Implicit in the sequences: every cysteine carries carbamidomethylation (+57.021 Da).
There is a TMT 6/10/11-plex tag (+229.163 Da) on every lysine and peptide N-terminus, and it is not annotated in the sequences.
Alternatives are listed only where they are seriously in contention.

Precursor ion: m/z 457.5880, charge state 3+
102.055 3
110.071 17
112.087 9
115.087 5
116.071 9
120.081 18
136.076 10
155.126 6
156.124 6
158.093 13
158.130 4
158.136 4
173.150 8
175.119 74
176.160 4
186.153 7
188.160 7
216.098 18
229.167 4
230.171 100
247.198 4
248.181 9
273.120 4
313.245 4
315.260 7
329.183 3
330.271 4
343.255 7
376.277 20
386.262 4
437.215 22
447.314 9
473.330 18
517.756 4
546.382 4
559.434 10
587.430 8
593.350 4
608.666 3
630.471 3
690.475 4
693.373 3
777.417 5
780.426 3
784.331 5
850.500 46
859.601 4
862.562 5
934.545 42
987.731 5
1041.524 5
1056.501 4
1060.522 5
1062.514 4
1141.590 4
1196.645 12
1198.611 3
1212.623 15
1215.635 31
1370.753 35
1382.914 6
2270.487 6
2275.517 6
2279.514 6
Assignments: 112.087 -> imm R-NH3 | 120.081 -> imm F | 158.093 -> y_1-NH3 | 175.119 -> y_1 | 230.171 -> intact tag | 273.120 -> y_2-NH3 | 437.215 -> y_3 | 559.434 -> a_1 | 587.430 -> b_1 | 690.475 -> a_2 | 784.331 -> y_6 | 934.545 -> b_4 | 1196.645 -> b_6 | 1370.753 -> precursor
Top candidate: KMTDFDR (fair, 75%)

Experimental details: Organism(s): Homo sapiens. Conditions of this sample: strain: iPSC line with NKX2-1 GFP and SFTPC tdTomato reporters; material: iPSC-derived alveolar epithelial type 2 cells; genotype: doxycycline-inducible KRAS G12D in AAVS1; extract: whole proteome; tmt mix: doxycycline vs vehicle. Cleavage enzyme: trypsin. Analysis was carried out on Q Exactive HF-X. Processing: isotope clusters collapsed and converted to charge 1; other peaks left as measured.